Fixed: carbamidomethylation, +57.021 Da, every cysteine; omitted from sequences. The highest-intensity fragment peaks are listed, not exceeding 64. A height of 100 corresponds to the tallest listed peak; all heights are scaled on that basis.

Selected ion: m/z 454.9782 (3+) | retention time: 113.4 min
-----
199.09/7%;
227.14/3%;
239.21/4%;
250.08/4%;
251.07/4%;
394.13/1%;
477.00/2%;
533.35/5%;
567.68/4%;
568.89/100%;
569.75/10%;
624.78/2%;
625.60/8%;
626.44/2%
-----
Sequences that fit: {"LIALLEVLSQK[Label:2H(4)]K[Label:2H(4)]": "90%"}
Formula: C63H107[2H]8N15O17 | Theoretical neutral mass: 1361.9098 Da | Intensity explained: 79% | Bond coverage: 3 of 11 | Source protein: Filamin-A (FLNA, P21333) | Position in protein: 77-88 | Order not shown by the fragments: L4-K12
Interpreted peaks:
199.09 a2
227.14 b2
533.35 y9^2
568.89 y10^2
625.60 y11^2

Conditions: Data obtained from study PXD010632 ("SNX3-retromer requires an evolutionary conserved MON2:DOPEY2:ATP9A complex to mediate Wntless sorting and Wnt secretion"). Sample from Homo sapiens. Conditions of this sample: strain: RPE-1; material: cell lysate; extract: GFP nanotrap immunoprecipitation; silac channels: GFP (light), GFP-SNX3 (medium), GFP-SNX12 (heavy). Protease used: trypsin. Acquisition: CID on LTQ Orbitrap Velos. Fragment m/z values are accurate only to about 0.5.